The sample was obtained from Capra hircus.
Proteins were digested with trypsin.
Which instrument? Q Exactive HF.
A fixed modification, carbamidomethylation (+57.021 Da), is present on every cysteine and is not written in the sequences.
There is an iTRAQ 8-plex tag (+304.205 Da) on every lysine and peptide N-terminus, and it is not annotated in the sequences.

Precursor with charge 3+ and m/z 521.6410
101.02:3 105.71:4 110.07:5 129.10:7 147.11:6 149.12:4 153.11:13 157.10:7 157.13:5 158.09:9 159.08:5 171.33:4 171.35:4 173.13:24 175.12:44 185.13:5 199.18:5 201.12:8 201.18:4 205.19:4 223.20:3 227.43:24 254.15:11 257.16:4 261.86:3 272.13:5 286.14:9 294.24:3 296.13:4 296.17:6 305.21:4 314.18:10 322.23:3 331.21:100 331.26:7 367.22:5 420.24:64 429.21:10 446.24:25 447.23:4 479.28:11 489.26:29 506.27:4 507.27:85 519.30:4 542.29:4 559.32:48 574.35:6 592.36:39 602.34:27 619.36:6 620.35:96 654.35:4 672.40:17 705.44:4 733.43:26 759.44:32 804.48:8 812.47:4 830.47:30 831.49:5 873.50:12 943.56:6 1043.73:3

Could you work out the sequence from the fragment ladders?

The precursor, m/z 521.6410 with charge state 3+, has neutral mass 1561.901 Da.

y-ion series, C-terminus onward, starting at 19.018 (water plus a proton):
y1 175.12: +156.10 = R
y? 331.21: +156.09 = a gap, perhaps R, or G + V
y? 446.24: +115.03 = D
y? 559.32: +113.08 = L/I
y? 672.40: +113.08 = L/I
y? 759.44: +87.04 = S
y? 830.47: +71.03 = A
y? 943.56: +113.09 = L/I
Remaining mass between the last y ion and MH+: 619.35 = an unresolved gap

Beginning at a proton (1.007), read the b ions from the N-terminus:
b1 420.24: +419.23 = D with the terminal +304.21
b2 507.27: +87.03 = S
b3 620.35: +113.08 = L/I
b4 733.43: +113.08 = L/I
b5 804.48: +71.05 = A

What the steps support is DSLLASLLD<gap 156.09>R; they leave the rest open. Mass does not tell L from I, so L stands for either.

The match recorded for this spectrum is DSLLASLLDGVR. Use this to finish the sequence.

156.09: GV, 156.090 by calculation
Calculated mass 1561.898 Da; observed 1561.901 Da.

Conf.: 99%
Ion assignments:
- 129.10: internal GV-CO
- 157.10: internal GV
- 157.13: internal LA-CO
- 158.09: y1-NH3
- 159.08: internal AS
- 173.13: internal SL-CO
- 175.12: y1
- 185.13: internal LA
- 201.12: internal SL
- 257.16: y2-NH3
- 286.14: internal LDG
- 305.21: intact tag
- 314.18: y3-NH3
- 331.21: y3
- 420.24: b1
- 429.21: y4-NH3
- 446.24: y4
- 479.28: a2
- 489.26: b2-H2O
- 507.27: b2
- 542.29: y5-NH3
- 559.32: y5
- 592.36: a3
- 602.34: b3-H2O
- 620.35: b3
- 672.40: y6
- 733.43: b4
- 759.44: y7
- 804.48: b5
- 812.47: y8-H2O
- 830.47: y8
- 873.50: b6-H2O
- 943.56: y9